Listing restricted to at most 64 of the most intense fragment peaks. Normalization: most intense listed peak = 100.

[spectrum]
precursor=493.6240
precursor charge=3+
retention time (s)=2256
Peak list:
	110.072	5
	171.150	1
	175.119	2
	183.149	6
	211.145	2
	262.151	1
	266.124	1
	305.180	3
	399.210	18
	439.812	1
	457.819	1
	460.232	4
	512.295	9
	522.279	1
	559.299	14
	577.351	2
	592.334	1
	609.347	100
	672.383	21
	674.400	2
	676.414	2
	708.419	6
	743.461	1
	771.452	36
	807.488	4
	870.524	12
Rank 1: PPHQVLVVPLHSR
ID confidence: very high
Mods: none
Molecular formula: C68H111N21O16
Theoretical neutral mass: 1477.8518 Da
Matched intensity: 96%
Source protein: Pre-rRNA-processing protein TSR1 homolog (TSR1, Q2NL82)
Residues: 81-93
Observed mass: 1477.850 Da
Order not shown by the fragments: P1-Q4
Peak annotations: 609.347: y5+ | 771.452: b7+ | 672.383: b6+ | 399.210: y3+ | 559.299: b5+ | 870.524: b8+ | 512.295: y4+ | 708.419: y6+ | 183.149: PL-CO internal | 110.072: immonium H | 460.232: b4+ | 807.488: y7+ | 305.180: y5++ | 175.119: y1+ | 211.145: PL internal | 674.400: PHQVLV internal | 262.151: y2+ | 266.124: HQ internal | 743.461: a7+

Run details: Derived from Homo sapiens. For these spectra the fragmentation method was HCD.